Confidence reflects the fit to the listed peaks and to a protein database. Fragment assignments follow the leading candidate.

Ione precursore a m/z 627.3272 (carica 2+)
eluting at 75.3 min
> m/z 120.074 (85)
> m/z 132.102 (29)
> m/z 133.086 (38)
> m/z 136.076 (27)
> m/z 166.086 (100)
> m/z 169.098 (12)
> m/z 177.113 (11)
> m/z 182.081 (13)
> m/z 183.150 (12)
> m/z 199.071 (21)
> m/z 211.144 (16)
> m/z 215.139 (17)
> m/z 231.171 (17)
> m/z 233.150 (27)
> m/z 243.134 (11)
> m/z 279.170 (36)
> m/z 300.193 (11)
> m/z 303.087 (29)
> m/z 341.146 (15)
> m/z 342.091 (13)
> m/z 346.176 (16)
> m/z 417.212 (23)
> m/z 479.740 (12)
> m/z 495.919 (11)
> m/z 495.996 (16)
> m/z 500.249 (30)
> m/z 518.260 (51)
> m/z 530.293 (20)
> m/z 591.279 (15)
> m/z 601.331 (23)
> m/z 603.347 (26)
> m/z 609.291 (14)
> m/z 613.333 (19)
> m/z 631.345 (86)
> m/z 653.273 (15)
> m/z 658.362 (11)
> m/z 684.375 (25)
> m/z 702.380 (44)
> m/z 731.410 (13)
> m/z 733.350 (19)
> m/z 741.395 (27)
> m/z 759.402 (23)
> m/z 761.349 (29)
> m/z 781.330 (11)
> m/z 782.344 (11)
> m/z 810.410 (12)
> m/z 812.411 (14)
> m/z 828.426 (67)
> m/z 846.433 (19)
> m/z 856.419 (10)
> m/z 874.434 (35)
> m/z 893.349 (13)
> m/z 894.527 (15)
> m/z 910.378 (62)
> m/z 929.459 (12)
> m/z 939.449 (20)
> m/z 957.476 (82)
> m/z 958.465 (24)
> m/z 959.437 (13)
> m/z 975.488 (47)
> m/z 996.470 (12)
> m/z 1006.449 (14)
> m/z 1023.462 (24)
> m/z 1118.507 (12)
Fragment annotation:
  166.086 y1
  215.139 internal EI-CO
  243.134 internal EI
  279.170 y2
  346.176 b3
  417.212 internal PFTA
  500.249 b5-H2O
  518.260 b5
  530.293 internal PFTAI
  601.331 internal PFTAIA
  603.347 a6
  613.333 b6-H2O
  631.345 b6
  684.375 b7-H2O
  702.380 b7
  731.410 a8
  741.395 b8-H2O
  759.402 b8
  828.426 b9-H2O
  846.433 b9
  957.476 b10-H2O
Matches:
1. TPFTAIAGSEIF - almost certain
Molecular formula: C59H88N12O18 | Monoisotopic mass: 1252.6340 Da | Precursor mass error: +4.7 ppm | Matched intensity: 46% | Precursor neutral mass: 1252.640 Da | Residues the ladder does not order: T1-F3, T4-A5

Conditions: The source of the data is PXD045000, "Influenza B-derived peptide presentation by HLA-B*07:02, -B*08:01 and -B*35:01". The specimen is from Homo sapiens. Experimental condition: strain: C1R.B*35:01; material: B-lymphoblastoid cells; genotype: transfected with HLA-B*35:01; treatment: uninfected; extract: HLA class I peptides immunopurified with W6/32 antibody; fraction: pool 7. Was there a digestion step? No, the peptides were measured without protease treatment. The mass spectrometer was Q Exactive.